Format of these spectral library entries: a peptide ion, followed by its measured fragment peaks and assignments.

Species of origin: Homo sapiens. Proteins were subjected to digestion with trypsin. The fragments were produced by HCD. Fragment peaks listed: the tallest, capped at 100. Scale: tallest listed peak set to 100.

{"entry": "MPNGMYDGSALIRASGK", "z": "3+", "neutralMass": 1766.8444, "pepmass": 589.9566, "peaks": [[129.102,30,"y1-H2O"],[130.065,10],[130.087,12,"y1-NH3"],[136.076,43,"imm. Y"],[147.113,16,"y1"],[167.082,8],[170.060,9],[172.072,11,"int NG"],[175.119,5],[181.061,7],[181.097,10],[184.108,6,"int PN-CO"],[201.106,12,"a2"],[204.135,10,"y2"],[207.113,6],[212.103,24,"int PN"],[216.098,11,"int GSA"],[229.100,10,"b2"],[269.125,20,"int PNG"],[279.097,11,"int YD"],[291.166,8,"y3"],[303.113,18,"int NGM"],[307.140,19],[343.143,8,"b3"],[357.249,12],[362.202,8,"y4"],[372.172,7,"a4"],[372.739,10,"y7++"],[383.138,6,"b4-NH3"],[400.164,21,"b4"],[408.259,9,"y8++"],[421.735,6],[455.209,13],[471.306,16],[480.286,42,"y10++"],[484.944,7],[485.278,8],[503.294,6],[506.763,7],[518.305,30,"y5"],[531.207,8,"b5"],[533.634,6],[533.973,7],[537.799,22,"y11++"],[540.275,15],[540.602,33],[542.344,19],[546.275,100,"y16+++"],[569.312,6],[584.279,17,"precursor-NH3+++"],[588.297,7],[599.380,11],[603.779,6],[610.324,5,"y12-H2O++"],[610.828,7,"y12-H2O++ 13C"],[613.377,5,"y6-H2O"],[614.369,8],[616.376,6],[619.330,65,"y12++"],[631.391,47,"y6"],[641.412,14],[647.904,39],[665.350,6],[668.744,10],[669.826,7],[676.345,7,"y13-NH3++"],[678.255,14,"int PNGMYD"],[684.851,16,"y13++"],[691.349,7],[711.934,11],[713.360,51,"y14++"],[716.979,6],[718.352,5],[744.475,42,"y7"],[747.448,6],[752.862,12],[758.876,7],[761.395,5],[761.872,22,"y15-NH3++"],[765.449,7],[770.383,66,"y15++"],[775.970,47],[785.475,12],[809.297,6,"b7"],[809.907,8,"y16-H2O++"],[810.413,13,"y16-H2O++ 13C"],[810.897,12],[815.511,33,"y8"],[818.911,67,"y16++"],[831.471,10],[842.458,10],[866.321,6,"b8"],[902.548,15,"y9"],[935.342,8,"b9-H2O"],[946.500,6],[959.564,60,"y10"],[1056.580,5,"y11-H2O"],[1074.593,49,"y11"],[1237.654,40,"y12"],[1425.706,8,"y14"]]}
Conf.: almost certain

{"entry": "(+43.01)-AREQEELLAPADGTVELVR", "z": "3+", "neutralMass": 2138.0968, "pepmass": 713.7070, "peaks": [[147.112,12],[159.091,2],[165.116,2],[169.097,26,"int AP"],[175.119,30,"y1"],[197.128,3],[199.180,2],[201.124,3,"int TV"],[213.695,2],[226.155,7],[233.164,10],[233.990,3],[234.012,3],[242.150,4],[244.165,4],[246.126,3],[246.181,9],[249.157,2],[259.094,2,"int EE"],[264.134,4],[266.149,3],[272.172,3],[284.124,12,"int PAD"],[287.137,2],[294.182,3],[297.886,2],[323.208,5],[341.146,3,"int PADG"],[341.218,3],[355.160,3,"int APAD"],[361.211,2],[371.130,2],[387.271,7,"y3"],[389.141,3],[393.674,11,"b6++"],[398.241,2],[400.188,2],[424.183,4],[442.195,3,"int PADGT"],[469.314,2],[509.267,3],[511.231,4,"b4-NH3"],[514.293,3],[516.314,8,"y4"],[519.781,8,"y10-H2O++"],[523.252,3],[528.254,8,"b4"],[528.787,26,"y10++"],[566.362,15],[615.382,9,"y5"],[627.964,3],[640.270,3,"b5-NH3"],[655.993,2],[657.295,14,"b5"],[705.358,3],[715.397,4],[716.426,8,"y6"],[719.377,4],[769.311,15,"b6-NH3"],[773.451,45,"y7"],[786.336,70,"b6"],[870.479,3],[871.429,8,"a7"],[882.400,13,"b7-NH3"],[888.479,41,"y8"],[899.419,71,"b7"],[908.484,11],[924.465,3,"b17-H2O++"],[931.465,10],[941.500,8,"y9-H2O"],[959.513,35,"y9"],[961.540,5],[967.483,10],[969.495,9],[984.503,9],[995.479,14,"b8-NH3"],[1012.507,22,"b8"],[1038.538,15],[1055.548,12],[1056.567,100,"y10"],[1066.525,15,"b9-NH3"],[1083.554,18],[1085.538,3],[1127.607,13,"y11"],[1133.556,3],[1136.592,3]]}
Conf.: almost certain

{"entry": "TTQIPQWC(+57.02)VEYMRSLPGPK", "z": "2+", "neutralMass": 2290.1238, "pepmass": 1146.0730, "peaks": [[159.092,3,"imm. W"],[185.092,7,"b2-H2O"],[203.861,3],[214.156,3],[226.119,6,"int PQ"],[244.166,7,"y2"],[265.711,3],[313.150,22,"b3-H2O"],[331.162,29,"b3"],[398.240,57,"y4"],[416.249,5,"a4"],[439.250,3],[444.247,8,"b4"],[463.190,4],[551.989,4],[572.553,4],[754.464,4,"y7"],[789.427,4],[915.943,5,"y15-NH3++"],[924.452,58,"y15++"],[924.954,71,"y15++ 13C"],[973.970,5],[980.991,7,"y16++"],[1048.571,7,"y9"],[1177.603,12,"y10"],[1258.608,5],[1276.664,6,"y11"],[1436.699,25,"y12"],[1443.116,5],[1622.805,16,"y13"],[1831.878,7],[1847.896,76,"y15"],[1848.894,100,"y15 13C"],[1850.879,13],[1893.907,17,"b15"],[1895.881,7]]}
Conf.: almost certain